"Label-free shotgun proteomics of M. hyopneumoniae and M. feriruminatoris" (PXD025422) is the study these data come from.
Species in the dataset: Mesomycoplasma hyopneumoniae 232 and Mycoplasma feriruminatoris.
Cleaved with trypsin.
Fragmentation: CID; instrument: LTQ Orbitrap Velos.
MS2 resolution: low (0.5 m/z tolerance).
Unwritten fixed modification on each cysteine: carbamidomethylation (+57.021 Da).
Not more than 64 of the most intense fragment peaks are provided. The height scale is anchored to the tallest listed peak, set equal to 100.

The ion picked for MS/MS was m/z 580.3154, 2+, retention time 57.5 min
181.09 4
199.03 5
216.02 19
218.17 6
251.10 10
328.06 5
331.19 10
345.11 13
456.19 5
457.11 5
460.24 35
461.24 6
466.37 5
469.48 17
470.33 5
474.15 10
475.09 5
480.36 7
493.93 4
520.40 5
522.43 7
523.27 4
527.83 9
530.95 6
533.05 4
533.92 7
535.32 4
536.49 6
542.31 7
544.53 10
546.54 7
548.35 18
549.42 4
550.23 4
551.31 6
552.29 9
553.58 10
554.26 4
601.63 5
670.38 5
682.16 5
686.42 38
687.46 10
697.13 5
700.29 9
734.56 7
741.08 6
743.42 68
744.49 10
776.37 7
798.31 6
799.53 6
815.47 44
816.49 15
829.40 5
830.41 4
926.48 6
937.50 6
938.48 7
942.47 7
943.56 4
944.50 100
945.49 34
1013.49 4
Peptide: SQEEIIEIAK, firm
Chemical formula: C50H86N12O19
Calculated monoisotopic mass: 1158.6132 Da
Precursor mass error: +2.6 ppm
Cleavages seen: 7 of 9
Source protein: Leucine--tRNA ligase (leuS, Q5ZZP0)
Residues: 714-723
Measured neutral mass: 1158.616 Da
Marked peaks: 199.03 -> b_2-17; 216.02 -> b_2; 218.17 -> y_2; 328.06 -> b_3-17; 331.19 -> y_3; 345.11 -> b_3; 456.19 -> b_4-18; 457.11 -> b_4-17; 460.24 -> y_4; 461.24 -> y_4 M+1; 474.15 -> b_4; 527.83 -> y_9-18^2; 686.42 -> y_6; 687.46 -> y_6 M+1; 700.29 -> b_6; 815.47 -> y_7; 816.49 -> y_7 M+1; 829.40 -> b_7; 926.48 -> y_8-18; 942.47 -> b_8; 943.56 -> b_8 M+1; 944.50 -> y_8; 945.49 -> y_8 M+1; 1013.49 -> b_9